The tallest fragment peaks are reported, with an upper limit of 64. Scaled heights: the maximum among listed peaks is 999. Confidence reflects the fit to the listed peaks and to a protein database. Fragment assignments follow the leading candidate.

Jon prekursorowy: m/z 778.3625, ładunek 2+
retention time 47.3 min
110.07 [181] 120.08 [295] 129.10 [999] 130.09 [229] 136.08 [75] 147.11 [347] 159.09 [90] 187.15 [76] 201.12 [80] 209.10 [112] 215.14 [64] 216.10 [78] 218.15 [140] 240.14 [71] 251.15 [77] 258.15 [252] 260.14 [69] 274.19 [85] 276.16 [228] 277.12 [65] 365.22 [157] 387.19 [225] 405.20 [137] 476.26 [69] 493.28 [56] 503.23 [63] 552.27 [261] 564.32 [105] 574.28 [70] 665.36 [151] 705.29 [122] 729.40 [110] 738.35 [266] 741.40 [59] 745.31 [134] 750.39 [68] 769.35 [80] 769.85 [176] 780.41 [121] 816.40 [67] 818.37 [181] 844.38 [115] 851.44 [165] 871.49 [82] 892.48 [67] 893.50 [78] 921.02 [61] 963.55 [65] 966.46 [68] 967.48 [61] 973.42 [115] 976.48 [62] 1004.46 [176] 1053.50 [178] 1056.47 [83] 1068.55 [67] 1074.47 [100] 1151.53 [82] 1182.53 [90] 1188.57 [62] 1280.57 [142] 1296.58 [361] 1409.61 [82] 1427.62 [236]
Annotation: 147.11 y1 +K; 276.16 y2 +E; 405.20 y3 +E; 552.27 y4 +F; 738.35 y5 +W; 851.44 y6 +I; 966.46 y7 +D; 1053.50 y8 +S; 1182.53 y9 +E; 1296.58 y10 +N; 1427.62 y11 +M; 260.14 b2 +KM; 503.23 b4 +NE; 705.29 b6 +SD; 818.37 b7 +I; 1004.46 b8 +W; 1151.53 b9 +F; 1280.57 b10 +E; 1409.61 b11 +E; 129.10 y1-H2O; 130.09 y1-NH3; 258.15 y2-H2O; 387.19 y3-H2O; 769.35 precursor-H2O²⁺; 769.85 precursor-NH3²⁺; 277.12 internal FE; 120.08 immonium F; 159.09 immonium W
Proposed peptide: KMNESDIWFEEK - almost certain
PTMs: none
Explained intensity: 64%
Bond coverage: 11 of 11
Protein match: Sorting nexin-1 (SNX1, Q13596)
Protein positions: 301-312
Species: Homo sapiens
Stretches of unproven order: none

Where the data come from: organism=Homo sapiens. The fragments were produced by HCD.